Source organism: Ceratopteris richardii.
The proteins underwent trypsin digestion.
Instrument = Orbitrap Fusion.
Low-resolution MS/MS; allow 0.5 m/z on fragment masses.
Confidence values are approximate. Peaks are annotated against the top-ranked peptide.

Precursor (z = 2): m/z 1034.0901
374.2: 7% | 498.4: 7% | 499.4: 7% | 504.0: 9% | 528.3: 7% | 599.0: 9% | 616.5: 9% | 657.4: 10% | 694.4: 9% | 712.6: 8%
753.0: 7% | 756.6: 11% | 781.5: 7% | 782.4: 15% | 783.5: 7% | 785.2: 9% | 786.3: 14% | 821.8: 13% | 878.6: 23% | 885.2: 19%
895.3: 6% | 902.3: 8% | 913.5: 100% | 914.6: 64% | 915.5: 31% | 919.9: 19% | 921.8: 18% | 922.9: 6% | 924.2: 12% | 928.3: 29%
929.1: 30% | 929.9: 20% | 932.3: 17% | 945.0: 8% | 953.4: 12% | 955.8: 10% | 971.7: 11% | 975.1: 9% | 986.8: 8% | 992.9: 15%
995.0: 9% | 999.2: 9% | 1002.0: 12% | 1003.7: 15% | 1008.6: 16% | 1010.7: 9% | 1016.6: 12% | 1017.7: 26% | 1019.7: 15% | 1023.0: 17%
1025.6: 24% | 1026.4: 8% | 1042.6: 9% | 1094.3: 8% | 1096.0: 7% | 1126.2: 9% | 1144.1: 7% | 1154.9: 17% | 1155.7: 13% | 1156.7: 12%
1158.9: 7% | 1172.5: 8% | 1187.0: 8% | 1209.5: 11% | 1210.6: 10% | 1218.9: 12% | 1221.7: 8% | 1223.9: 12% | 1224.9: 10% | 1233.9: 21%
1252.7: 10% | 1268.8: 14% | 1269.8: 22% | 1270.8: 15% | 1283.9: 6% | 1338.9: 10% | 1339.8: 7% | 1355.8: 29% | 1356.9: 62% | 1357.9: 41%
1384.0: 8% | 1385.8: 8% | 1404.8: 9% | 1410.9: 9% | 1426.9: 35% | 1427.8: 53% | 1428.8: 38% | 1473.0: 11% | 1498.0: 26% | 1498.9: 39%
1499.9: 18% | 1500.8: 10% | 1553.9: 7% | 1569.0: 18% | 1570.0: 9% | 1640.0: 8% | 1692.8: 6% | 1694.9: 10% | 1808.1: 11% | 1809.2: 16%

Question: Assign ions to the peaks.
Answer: 374.2 y4, 616.5 y6 +LE, 1268.8 y12, 1355.8 y13 +S, 1426.9 y14 +A, 1498.0 y15 +A, 1569.0 y16 +A, 785.2 y16(2+), 1640.0 y17 +A, 928.3 y19(2+) +SQ, 499.4 b5, 712.6 b8 +AAA, 694.4 b8-18, 781.5 b9-18, 782.4 b9-17, 1008.6 b11-18, 913.5 b10 or y9, 783.5 b9-17 iso1, 1570.0 y16 iso1

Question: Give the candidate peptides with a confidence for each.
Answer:
1) IVSQAAAASNLKPVTLELGGK | firm

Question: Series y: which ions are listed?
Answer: y4, y6, y12, y13, y14, y15, y16, y17 and y19.

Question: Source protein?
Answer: Aldehyde dehydrogenase domain-containing protein (KP509_01G030900, A0A8T2VBX4), residues 321 to 341.

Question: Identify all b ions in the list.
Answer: b5 and b8.

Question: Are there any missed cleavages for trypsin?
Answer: There are none.